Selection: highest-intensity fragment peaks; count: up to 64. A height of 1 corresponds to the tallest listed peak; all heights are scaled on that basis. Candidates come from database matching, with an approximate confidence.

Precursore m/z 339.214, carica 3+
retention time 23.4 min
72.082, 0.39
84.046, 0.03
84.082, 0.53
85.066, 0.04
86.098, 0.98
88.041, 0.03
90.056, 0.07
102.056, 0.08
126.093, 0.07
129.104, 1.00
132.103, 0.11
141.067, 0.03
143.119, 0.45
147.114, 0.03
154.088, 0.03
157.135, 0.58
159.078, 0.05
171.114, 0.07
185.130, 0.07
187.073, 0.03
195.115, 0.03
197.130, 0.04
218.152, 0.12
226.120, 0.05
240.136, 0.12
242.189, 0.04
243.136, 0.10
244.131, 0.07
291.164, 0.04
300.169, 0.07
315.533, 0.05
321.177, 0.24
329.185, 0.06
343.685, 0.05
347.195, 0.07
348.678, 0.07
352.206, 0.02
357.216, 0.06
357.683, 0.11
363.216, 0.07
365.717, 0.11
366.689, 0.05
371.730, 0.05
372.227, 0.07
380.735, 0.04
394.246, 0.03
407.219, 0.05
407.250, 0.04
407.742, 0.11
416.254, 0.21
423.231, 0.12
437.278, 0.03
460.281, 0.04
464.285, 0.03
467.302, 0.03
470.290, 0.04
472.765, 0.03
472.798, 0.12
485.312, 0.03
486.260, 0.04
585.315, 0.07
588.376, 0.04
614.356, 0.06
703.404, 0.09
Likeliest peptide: ALKDKIEKA - moderate; or AIKDKIEKA - very weak
Peak identities for the first candidate: 86.098 -> L/I immonium, 157.135 -> a(2), 84.082 -> K-NH3 immonium, 416.254 -> y(7)^2+, 218.152 -> y(2), 472.798 -> y(8)^2+, 407.742 -> y(7)-NH3^2+, 703.404 -> y(6), 102.056 -> E immonium, 347.195 -> y(3), 372.227 -> internal KDK, 90.056 -> y(1), 185.130 -> b(2), 329.185 -> y(3)-H2O, 357.216 -> internal LKD, 315.533 -> y(8)^3+, 460.281 -> y(4), 486.260 -> internal DKIE, 588.376 -> y(5), 407.250 -> y(7)-H2O^2+, 485.312 -> internal LKDK, 88.041 -> D immonium, 84.046 -> E-H2O immonium, 464.285 -> y(8)-NH3^2+, 352.206 -> y(6)^2+

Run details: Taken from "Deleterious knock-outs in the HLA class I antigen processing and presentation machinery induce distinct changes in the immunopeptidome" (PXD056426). The material is from Homo sapiens. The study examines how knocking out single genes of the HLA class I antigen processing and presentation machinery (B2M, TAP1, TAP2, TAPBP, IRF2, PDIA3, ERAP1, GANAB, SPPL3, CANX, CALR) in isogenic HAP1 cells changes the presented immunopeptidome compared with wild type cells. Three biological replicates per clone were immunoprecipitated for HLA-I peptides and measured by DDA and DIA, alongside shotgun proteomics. Recorded for this sample: strain: HAP1; material: cultured cells; extract: HLA class I immunopeptides (W6/32 immunoprecipitation). Keep in mind that nobody digested this sample with a protease before measuring it. The mass spectrometer used was Q Exactive HF, with HCD as the fragmentation method.